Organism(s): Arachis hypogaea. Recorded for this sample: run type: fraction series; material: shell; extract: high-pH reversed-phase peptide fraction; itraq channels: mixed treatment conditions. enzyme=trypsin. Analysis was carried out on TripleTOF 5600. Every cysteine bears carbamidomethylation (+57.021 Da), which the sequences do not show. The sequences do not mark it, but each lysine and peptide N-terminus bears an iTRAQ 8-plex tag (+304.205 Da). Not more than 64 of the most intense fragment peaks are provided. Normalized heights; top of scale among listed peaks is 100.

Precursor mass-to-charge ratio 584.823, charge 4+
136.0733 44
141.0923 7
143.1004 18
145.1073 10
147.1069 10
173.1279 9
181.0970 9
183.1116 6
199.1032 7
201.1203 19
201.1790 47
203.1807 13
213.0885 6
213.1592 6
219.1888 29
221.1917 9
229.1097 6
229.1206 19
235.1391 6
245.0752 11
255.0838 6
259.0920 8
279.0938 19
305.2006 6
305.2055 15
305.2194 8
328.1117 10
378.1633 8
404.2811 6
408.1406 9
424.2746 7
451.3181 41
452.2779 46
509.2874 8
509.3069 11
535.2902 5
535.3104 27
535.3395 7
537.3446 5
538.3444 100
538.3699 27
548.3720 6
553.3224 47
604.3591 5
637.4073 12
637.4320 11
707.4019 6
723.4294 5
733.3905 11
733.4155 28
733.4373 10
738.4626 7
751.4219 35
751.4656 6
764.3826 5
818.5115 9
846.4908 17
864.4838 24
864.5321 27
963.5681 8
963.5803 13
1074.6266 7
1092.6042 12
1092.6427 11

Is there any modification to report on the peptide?
No, none.

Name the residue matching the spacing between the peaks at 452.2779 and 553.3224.
gap=101.0445; residue=threonine (T); residue mass=101.0477

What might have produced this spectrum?
1) FTPTLVEVYDETVSK, very strong

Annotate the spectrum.
451.3181 is y1 +K, 538.3444 is y2 +S, 637.4073 is y3 +V, 738.4626 is y4 +T, 452.2779 is b1 +F, 553.3224 is b2 +T, 751.4219 is b4 +PT, 963.5803 is b6 +LV, 1092.6427 is b7 +E, 535.3104 is b2-18, 733.4155 is b4-18, 846.4908 is b5-18, 1074.6266 is b7-18, 723.4294 is a4, 173.1279 is internal TV-28, 183.1116 is internal TV-18, 201.1203 is internal TV, 213.1592 is internal LV, 245.0752 is internal DE, 279.0938 is internal YD, 378.1633 is internal VYD, 408.1406 is internal YDE, 136.0733 is Imm-Y

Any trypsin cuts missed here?
No missed cleavages.